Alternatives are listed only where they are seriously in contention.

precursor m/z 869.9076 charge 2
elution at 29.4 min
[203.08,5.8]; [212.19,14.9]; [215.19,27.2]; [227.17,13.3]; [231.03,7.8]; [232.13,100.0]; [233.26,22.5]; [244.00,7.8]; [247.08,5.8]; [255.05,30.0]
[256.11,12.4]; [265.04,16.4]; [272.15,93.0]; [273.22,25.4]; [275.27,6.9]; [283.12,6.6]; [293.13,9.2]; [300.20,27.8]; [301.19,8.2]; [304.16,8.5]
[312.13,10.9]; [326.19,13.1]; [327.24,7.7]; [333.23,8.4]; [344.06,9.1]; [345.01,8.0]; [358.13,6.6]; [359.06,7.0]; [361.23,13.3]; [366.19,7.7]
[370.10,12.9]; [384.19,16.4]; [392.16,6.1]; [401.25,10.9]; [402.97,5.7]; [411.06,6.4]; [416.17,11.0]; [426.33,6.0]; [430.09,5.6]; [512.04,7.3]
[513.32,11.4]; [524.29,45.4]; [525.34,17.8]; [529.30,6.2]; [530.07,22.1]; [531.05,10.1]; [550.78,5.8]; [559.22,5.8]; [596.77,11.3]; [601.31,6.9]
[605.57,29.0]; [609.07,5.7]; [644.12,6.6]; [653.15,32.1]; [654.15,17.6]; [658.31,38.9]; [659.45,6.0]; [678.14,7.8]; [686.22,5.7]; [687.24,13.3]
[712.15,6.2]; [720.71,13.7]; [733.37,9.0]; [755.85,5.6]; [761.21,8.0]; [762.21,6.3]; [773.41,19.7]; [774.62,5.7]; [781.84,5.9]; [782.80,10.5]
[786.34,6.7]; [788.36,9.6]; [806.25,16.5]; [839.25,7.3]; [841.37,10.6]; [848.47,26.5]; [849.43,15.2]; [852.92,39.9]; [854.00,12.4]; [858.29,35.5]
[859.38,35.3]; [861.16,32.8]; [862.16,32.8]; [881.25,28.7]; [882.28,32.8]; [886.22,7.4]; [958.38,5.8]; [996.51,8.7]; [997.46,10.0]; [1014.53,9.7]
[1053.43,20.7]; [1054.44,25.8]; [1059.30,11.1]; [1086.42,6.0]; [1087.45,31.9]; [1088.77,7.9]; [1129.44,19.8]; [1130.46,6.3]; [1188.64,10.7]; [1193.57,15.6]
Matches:
#1 WITERGDVEEYEGR, secure, 99%
Formula: C75H111N21O27 | Error: +2.8 ppm | Explained intensity: 38% | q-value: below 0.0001 | Protein: Phosphomethylpyrimidine synthase (thiC, P45740) | Measured neutral mass: 1737.801 Da | Order not fixed by the main ion series: W1-I2, V8-E9, G13-R14
Annotation: y(2) = 232.13, a(2) = 272.15, b(2) = 300.20, y(3)-NH3 = 344.06, y(3) = 361.23, b(3) = 401.25, b(4)-H2O = 512.04, y(4) = 524.29, y(4) M+1 = 525.34, b(4) = 530.07, b(4) M+1 = 531.05, y(5) = 653.15, y(5) M+1 = 654.15, a(5) = 658.31, b(5) = 686.22, b(7)-NH3 = 841.37, b(7) = 858.29, prec-H2O^2 = 861.16, y(7) = 881.25, y(8) = 996.51, y(9) = 1053.43, b(9) = 1086.42

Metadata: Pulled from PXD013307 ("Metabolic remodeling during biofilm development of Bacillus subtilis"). Sample species: Bacillus subtilis subsp. subtilis NCIB 3610 = ATCC 6051 = DSM 10. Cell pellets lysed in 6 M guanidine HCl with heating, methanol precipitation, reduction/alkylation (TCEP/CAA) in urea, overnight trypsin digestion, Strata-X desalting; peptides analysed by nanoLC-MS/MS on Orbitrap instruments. The sample: strain: NCIB 3610; material: pellicle biofilm cells; time: 28 h. Digestion: trypsin. Fragmentation was carried out by HCD. Fragment masses are of low resolution, good to about 0.5 m/z.